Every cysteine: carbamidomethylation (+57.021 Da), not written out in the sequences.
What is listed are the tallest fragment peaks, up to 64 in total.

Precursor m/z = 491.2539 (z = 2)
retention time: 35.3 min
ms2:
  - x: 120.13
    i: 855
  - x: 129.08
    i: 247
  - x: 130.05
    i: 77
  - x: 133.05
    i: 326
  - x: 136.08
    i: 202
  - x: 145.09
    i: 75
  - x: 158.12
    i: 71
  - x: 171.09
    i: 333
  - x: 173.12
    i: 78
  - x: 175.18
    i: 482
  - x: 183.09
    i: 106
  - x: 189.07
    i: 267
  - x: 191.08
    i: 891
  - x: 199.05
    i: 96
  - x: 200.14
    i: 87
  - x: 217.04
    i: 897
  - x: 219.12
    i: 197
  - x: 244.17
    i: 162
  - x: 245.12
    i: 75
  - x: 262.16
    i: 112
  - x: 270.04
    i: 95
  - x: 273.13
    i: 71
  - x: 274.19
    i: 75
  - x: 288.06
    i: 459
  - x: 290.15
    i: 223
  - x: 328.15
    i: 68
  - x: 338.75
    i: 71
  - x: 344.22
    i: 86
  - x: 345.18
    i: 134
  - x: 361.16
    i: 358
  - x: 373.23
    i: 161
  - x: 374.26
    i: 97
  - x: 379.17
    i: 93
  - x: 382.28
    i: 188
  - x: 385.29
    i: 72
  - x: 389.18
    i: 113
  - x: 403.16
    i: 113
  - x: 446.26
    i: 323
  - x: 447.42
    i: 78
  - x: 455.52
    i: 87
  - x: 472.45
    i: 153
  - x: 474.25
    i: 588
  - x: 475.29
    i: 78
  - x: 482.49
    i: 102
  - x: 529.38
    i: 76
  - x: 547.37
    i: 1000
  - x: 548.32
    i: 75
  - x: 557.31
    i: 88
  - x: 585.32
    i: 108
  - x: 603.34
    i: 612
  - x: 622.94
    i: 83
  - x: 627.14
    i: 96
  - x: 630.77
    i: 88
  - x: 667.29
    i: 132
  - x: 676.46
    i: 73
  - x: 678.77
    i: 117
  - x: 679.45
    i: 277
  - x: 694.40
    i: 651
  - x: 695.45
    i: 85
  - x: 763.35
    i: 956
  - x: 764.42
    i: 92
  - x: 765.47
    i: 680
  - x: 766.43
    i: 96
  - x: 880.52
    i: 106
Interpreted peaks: {"120.13": "immonium F", "158.12": "y_1-NH3", "175.18": "y_1", "189.07": "a_2", "199.05": "b_2-H2O", "217.04": "b_2", "270.04": "b_3-H2O", "274.19": "y_2", "288.06": "b_3", "328.15": "y_3-NH3", "338.75": "y_6-H2O^2", "345.18": "y_3", "446.26": "y_4", "447.42": "y_4 iso1", "482.49": "prec-H2O^2", "529.38": "y_5-H2O", "547.37": "y_5", "548.32": "y_5 iso1", "676.46": "y_6-H2O", "694.40": "y_6", "695.45": "y_6 iso1", "765.47": "y_7", "766.43": "y_7 iso1", "880.52": "y_8"}
Peptide call: TDAFTTAVR - secure, 99%
Modifications: none; Elemental formula: C42H68N12O15; Monoisotopic mass: 980.4927 Da; Precursor mass error: +0.5 ppm; Intensity explained: 46%; Cleavages seen: 8 of 8; Source protein: 3,4-dihydroxy-2-butanone 4-phosphate synthase (ribB, A0ABU5LRI3); Location: 310-318; Measured neutral mass: 980.493 Da; Residues whose order the peaks leave open: none

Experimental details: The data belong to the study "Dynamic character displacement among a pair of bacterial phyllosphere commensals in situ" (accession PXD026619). Species in the dataset: Rhizobium sp. Leaf68 and Sphingomonas sp. Leaf257. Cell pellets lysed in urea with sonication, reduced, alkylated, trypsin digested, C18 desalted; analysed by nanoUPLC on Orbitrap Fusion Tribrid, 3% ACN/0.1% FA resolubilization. Cleavage enzyme: trypsin. Instrument used: Orbitrap Fusion. Fragmentation used: HCD. Fragments were measured at unit resolution, so match them within 0.5 m/z.